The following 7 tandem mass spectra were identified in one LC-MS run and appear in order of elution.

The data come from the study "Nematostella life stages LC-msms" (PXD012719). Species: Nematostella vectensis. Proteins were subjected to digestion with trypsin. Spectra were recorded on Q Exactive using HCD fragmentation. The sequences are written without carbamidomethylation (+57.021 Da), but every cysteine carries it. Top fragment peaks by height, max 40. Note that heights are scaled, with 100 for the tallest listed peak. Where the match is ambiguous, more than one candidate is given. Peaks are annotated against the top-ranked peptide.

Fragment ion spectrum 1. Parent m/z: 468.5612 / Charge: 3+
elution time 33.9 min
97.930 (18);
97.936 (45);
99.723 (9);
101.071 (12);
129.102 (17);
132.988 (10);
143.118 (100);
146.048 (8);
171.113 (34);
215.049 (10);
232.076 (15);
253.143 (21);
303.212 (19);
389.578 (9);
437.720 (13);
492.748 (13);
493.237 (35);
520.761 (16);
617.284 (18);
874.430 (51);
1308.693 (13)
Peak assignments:
303.212 → y2
874.430 → y8
437.720 → y8^2
617.284 → y11^2
171.113 → b2
492.748 → y9-H2O^2
493.237 → y9-NH3^2
143.118 → a2
232.076 → internal-AC
101.071 → Imm-Q
Rank 1: AVACQPNSSADKR - 90%
Elemental formula: C55H94N20O21S
Monoisotopic mass: 1402.6623 Da
Precursor error: -0.4 ppm
Share of listed intensity explained: 64%
Bonds covered: 3 of 12

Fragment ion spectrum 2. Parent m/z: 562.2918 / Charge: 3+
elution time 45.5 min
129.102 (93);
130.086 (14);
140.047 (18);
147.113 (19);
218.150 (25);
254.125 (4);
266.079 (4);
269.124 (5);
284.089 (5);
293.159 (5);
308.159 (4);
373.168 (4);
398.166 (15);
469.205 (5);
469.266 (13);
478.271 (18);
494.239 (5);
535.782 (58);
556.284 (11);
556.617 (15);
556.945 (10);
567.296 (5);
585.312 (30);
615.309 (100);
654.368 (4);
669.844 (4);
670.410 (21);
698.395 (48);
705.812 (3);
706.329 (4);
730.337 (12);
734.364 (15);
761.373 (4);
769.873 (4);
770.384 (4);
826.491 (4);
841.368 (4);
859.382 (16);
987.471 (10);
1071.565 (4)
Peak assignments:
147.113 → y1
218.150 → y2
615.309 → y6
308.159 → y6^2
730.337 → y7
859.382 → y8
987.471 → y9
494.239 → y9^2
585.312 → b5
293.159 → b5^2
698.395 → b6
826.491 → b7
478.271 → b8^2
535.782 → b9^2
669.844 → b12^2
734.364 → b13^2
769.873 → b14^2
129.102 → y1-H2O
130.086 → y1-NH3
841.368 → y8-H2O
254.125 → b2-NH3
567.296 → b5-H2O
469.266 → b8-H2O^2
761.373 → b14-NH3^2
556.284 → prec-H2O^3
556.617 → prec-NH3^3
269.124 → internal-PGN
398.166 → internal-PGNE
469.205 → internal-PGNEA
Rank 1: NRVNTLKEDPGNEAK - 99%
Elemental formula: C69H117N23O26
Monoisotopic mass: 1683.8540 Da
Precursor error: -0.3 ppm
Share of listed intensity explained: 88%
Bonds covered: 8 of 14

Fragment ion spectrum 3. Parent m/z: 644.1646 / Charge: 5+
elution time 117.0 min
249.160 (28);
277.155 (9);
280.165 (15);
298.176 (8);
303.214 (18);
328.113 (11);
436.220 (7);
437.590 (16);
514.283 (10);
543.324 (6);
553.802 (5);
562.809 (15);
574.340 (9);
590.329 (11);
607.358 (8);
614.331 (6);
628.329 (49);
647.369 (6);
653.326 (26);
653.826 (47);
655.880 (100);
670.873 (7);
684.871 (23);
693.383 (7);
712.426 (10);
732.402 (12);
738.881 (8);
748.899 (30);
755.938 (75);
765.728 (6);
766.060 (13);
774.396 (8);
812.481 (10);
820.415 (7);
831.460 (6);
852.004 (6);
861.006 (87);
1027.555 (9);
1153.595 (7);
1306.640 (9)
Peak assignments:
543.324 → y10^2
607.358 → y11^2
655.880 → y12^2
437.590 → y12^3
712.426 → y13^2
755.938 → y14^2
812.481 → y15^2
861.006 → y16^2
574.340 → y16^3
1027.555 → b9
514.283 → b9^2
562.809 → b10^2
628.329 → b11^2
684.871 → b12^2
748.899 → b13^2
647.369 → y12-NH3^2
852.004 → y16-H2O^2
553.802 → b10-H2O^2
280.165 → internal-PLS-H2O
298.176 → internal-PLS
Rank 1: KVFTLDHVSPMLQPLSLPQGLTVAEALRR - 90%
Elemental formula: C145H242N40O40S
Monoisotopic mass: 3215.7853 Da
Precursor error: +0.4 ppm
Share of listed intensity explained: 66%
Bonds covered: 11 of 28

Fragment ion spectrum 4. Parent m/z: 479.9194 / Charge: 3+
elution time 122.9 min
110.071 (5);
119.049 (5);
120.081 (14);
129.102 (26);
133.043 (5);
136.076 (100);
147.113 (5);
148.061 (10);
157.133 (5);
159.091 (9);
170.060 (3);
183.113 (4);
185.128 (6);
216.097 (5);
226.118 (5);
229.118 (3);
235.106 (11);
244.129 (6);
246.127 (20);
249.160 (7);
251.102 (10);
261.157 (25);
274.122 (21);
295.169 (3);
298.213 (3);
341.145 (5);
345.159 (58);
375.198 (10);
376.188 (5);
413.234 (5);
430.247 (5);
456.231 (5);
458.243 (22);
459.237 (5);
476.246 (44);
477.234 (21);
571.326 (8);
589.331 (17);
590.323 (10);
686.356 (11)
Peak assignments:
147.113 → y1
261.157 → y2
375.198 → y3
476.246 → y4
589.331 → y5
295.169 → y5^2
274.122 → b2
345.159 → b3
458.243 → b4
571.326 → b5
686.356 → b6
129.102 → y1-H2O
244.129 → y2-NH3
133.043 → a1
246.127 → a2
430.247 → a4
157.133 → internal-LA-CO
185.128 → internal-LA
216.097 → internal-TN
229.118 → internal-LD
298.213 → internal-LAL
136.076 → Imm-Y
Rank 1: CLALLDYLTNNK - 99%
Elemental formula: C63H104N16O20S
Monoisotopic mass: 1436.7334 Da
Precursor error: +2.1 ppm
Share of listed intensity explained: 75%
Bonds covered: 10 of 11

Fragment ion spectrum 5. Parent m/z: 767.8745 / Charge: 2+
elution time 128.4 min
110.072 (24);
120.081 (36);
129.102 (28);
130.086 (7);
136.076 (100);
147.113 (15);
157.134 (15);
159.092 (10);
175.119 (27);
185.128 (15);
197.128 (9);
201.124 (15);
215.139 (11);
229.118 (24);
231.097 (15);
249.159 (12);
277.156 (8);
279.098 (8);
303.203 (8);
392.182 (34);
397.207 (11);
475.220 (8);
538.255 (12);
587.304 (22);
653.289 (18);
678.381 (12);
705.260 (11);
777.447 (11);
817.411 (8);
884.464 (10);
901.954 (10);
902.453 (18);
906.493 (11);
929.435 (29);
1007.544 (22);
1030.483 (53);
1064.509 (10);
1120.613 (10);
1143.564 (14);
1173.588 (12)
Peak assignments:
175.119 → y1
653.289 → y5
929.435 → y7
1030.483 → y8
1143.564 → y9
229.118 → b2
392.182 → b3
201.124 → a2
197.128 → internal-LT-H2O
215.139 → internal-LT
249.159 → internal-YL-CO
277.156 → internal-YL
279.098 → internal-DY
120.081 → Imm-F
136.076 → Imm-Y
Rank 1: IDYLTYLDTFDR - 99%
Elemental formula: C71H103N15O23
Monoisotopic mass: 1533.7351 Da
Precursor error: -0.4 ppm
Share of listed intensity explained: 54%
Bonds covered: 6 of 11

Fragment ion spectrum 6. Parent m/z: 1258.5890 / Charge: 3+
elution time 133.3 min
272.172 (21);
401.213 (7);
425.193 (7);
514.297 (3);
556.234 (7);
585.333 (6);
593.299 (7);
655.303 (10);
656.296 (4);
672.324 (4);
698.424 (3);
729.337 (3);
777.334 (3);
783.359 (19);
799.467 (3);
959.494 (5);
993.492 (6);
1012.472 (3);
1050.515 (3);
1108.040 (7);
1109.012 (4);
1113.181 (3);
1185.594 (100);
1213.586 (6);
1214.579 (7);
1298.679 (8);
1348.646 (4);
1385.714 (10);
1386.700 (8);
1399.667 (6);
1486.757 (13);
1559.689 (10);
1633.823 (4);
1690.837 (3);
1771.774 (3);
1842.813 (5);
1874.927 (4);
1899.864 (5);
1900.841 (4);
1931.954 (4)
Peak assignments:
272.172 → y2
401.213 → y3
514.297 → y4
585.333 → y5
698.424 → y6
799.467 → y7
959.494 → y8
1185.594 → y10
593.299 → y10^2
1298.679 → y11
1385.714 → y12
1486.757 → y13
1633.823 → y14
1690.837 → y15
1874.927 → y17
1931.954 → y18
1108.040 → y21^2
425.193 → b3
556.234 → b4
655.303 → b5
783.359 → b6
993.492 → b8
1050.515 → b9
1213.586 → b10
1399.667 → b11
1559.689 → b12
1771.774 → b14
1842.813 → b15
777.334 → internal-PLGYWC
1214.579 → b10 M+1
Rank 1: THWMVQPLGYWCPDAGPSGFTSIPECTLALEPR - 99%
Elemental formula: C170H249N43O49S3
Monoisotopic mass: 3772.7476 Da
Precursor error: -0.7 ppm
Share of listed intensity explained: 88%
Bonds covered: 25 of 32

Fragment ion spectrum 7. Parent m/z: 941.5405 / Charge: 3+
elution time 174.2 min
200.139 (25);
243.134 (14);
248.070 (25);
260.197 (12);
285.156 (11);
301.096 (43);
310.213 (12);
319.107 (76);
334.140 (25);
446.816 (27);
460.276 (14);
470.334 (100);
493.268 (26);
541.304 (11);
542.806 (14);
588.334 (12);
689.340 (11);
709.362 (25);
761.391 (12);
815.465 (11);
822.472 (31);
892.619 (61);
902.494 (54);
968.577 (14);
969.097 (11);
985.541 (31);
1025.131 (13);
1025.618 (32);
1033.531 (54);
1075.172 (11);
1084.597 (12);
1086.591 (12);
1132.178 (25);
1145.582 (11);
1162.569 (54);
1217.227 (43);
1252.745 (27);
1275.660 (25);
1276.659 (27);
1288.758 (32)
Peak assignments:
260.197 → y2
470.334 → y4
892.619 → y8
446.816 → y8^2
968.577 → y17^2
1025.131 → y18^2
1132.178 → y20^2
1217.227 → y22^2
1252.745 → y23^2
248.070 → b2
319.107 → b3
301.096 → b3-H2O
285.156 → internal-ANV
310.213 → internal-LPV
Rank 1: CSAAGLDVLANVFRDDLLPVLLPILK - 90%
Elemental formula: C129H216N32O36S
Monoisotopic mass: 2821.5776 Da
Precursor error: +7.8 ppm
Share of listed intensity explained: 45%
Bonds covered: 9 of 25